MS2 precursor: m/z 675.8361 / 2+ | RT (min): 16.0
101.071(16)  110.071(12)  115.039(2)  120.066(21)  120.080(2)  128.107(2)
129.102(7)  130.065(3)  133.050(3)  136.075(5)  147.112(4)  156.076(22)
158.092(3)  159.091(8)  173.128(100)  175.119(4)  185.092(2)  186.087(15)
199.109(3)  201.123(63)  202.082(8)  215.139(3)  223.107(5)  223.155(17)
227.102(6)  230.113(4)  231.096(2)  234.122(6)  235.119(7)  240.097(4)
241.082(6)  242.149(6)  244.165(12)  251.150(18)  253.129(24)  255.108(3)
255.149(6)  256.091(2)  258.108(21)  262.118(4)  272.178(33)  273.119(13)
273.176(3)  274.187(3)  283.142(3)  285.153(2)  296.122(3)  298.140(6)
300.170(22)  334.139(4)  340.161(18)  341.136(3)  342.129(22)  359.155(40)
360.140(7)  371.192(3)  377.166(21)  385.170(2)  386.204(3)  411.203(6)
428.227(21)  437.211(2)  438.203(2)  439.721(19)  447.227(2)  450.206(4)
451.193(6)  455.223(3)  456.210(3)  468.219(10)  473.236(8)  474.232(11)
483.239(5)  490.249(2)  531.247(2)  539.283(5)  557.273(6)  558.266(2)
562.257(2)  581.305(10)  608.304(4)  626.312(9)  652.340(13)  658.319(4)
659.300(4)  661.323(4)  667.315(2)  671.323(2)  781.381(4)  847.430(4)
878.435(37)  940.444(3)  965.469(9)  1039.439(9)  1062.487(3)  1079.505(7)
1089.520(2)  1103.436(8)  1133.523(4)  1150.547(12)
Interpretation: TVANSPEALQSPH [0.99]
Modifications: none
Molecular formula: C57H91N17O21
Mass error: +0.1 ppm
Share of listed intensity explained: 56%
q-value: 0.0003
Cleavage: one end was not made by the enzyme
Residues whose order the peaks leave open: T1-V2
What each peak is: 173.128 is a_2+; 201.123 is b_2+; 878.435 is y_8+; 253.129 is y_2+; 156.076 is y_1+; 439.721 is y_8++; 340.161 is y_3+; 101.071 is imm Q; 186.087 is internal AN; 273.119 is internal ANS; 652.340 is y_6+; 1150.547 is y_11+; 110.071 is imm H; 244.165 is a_3+; 474.232 is y_9-H2O++; 581.305 is y_5+; 468.219 is y_4+; 626.312 is internal PEALQS; 965.469 is y_9+; 473.236 is b_5+; 202.082 is internal NS; 235.119 is y_2-H2O+; 1079.505 is y_10+; 451.193 is y_4-NH3+; 242.149 is internal LQ; 227.102 is internal PE; 298.140 is internal PEA; 483.239 is y_9++; 539.283 is internal PEALQ; 450.206 is y_4-H2O+; 781.381 is y_7+; 1133.523 is y_11-NH3+; 255.108 is internal ANS-H2O; 386.204 is b_4+; 1062.487 is y_10-NH3+; 158.092 is internal AN-CO; 199.109 is internal PE-CO; 455.223 is b_5-H2O+; 456.210 is b_5-NH3+; 385.170 is internal SPEA; 185.092 is internal SP; 667.315 is precursor-NH3++; 285.153 is internal VAN

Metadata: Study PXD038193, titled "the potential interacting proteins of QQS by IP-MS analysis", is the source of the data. Species of origin: Arabidopsis thaliana. Conditions of this sample: material: anthers; time: flower stage 12-15; genotype: wild type; extract: anti-FLAG immunoprecipitation. Protease: trypsin. Instrument: LTQ (fragmentation by HCD).